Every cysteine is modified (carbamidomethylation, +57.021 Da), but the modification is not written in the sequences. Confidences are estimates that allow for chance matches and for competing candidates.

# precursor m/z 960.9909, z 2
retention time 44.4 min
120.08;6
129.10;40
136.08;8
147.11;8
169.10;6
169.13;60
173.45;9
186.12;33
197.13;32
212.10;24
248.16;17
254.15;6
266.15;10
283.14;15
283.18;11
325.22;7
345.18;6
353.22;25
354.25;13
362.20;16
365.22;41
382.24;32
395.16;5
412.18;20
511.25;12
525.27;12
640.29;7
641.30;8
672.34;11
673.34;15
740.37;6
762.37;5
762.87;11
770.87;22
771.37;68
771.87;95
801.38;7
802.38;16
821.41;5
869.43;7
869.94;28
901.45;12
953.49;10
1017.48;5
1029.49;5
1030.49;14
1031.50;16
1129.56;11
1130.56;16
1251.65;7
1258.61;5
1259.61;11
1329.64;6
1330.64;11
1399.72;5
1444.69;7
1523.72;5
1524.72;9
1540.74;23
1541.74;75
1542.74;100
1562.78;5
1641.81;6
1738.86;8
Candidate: GKPVPNAEVEVEFYNTK [very high]
Modifications: none
Theoretical neutral mass: 1919.9629 Da
Precursor mass error: +2.3 ppm
Source protein: Periplasmic component of nickel/cobalt ECF transporter, NikK (SMUL_1631, A0AA86AMC1)
Residues: 165-181
Order taken from the database: G1-K2, P5-V9, E10-V11
Fragment annotation:
120.08  imm. F
129.10  y1-H2O
136.08  imm. Y
147.11  y1
169.10  b2-NH3
169.13  int(PV-CO)
186.12  b2
197.13  int(PV)
212.10  int(PN)
248.16  y2
266.15  b3-NH3
283.14  int(PNA)
283.18  b3
325.22  int(KPV)
345.18  y3-NH3
354.25  a4
362.20  y3
365.22  b4-NH3
382.24  b4
412.18  int(PNAE)
511.25  int(PNAEV)
525.27  y4
640.29  int(PNAEVE)
672.34  y5
771.87  b14-NH3^2
801.38  y6
1029.49  y8
1542.74  b14-NH3

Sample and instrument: The study's record names Sulfurospirillum multivorans and Sulfurospirillum cavolei NBRC 109482. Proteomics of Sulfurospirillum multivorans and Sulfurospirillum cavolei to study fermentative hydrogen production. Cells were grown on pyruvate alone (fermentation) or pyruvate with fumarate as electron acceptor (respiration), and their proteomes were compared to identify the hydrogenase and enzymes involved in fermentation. Protease: trypsin. Acquisition: HCD on Orbitrap Fusion.